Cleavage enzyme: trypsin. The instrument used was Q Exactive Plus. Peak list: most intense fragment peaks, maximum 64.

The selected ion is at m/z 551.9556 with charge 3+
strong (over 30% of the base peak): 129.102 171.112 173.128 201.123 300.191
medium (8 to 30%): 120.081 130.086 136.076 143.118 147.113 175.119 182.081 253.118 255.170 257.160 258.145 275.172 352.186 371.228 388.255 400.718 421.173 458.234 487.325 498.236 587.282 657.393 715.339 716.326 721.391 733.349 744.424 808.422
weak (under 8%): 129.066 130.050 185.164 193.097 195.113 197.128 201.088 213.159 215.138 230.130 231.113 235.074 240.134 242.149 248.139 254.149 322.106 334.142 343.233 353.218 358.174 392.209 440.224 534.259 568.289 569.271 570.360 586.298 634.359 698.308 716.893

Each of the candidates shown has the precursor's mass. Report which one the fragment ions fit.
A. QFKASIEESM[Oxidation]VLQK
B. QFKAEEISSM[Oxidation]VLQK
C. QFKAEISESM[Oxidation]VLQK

Best fit: B

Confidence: 0.99
Peak annotations:
mz,ion
129.10,y1-H2O
808.42,y7
744.42,y7-CH4SO
258.15,y2-NH3
716.33,b6-NH3
147.11,y1
371.23,y3-NH3
721.39,y6
388.26,y3
120.08,F immonium
733.35,b6
458.23,b4-NH3
715.34,b6-H2O
130.09,y1-NH3
487.33,y4
275.17,y2
257.16,y2-H2O
657.39,y6-CH4SO
587.28,b5-NH3
421.17,internal SSM[Oxidation]V
634.36,y5
322.11,internal SSM[Oxidation]
334.14,internal SM[Oxidation]V
358.17,b6-H2O++
570.36,y5-CH4SO
248.14,a2
586.30,b5-H2O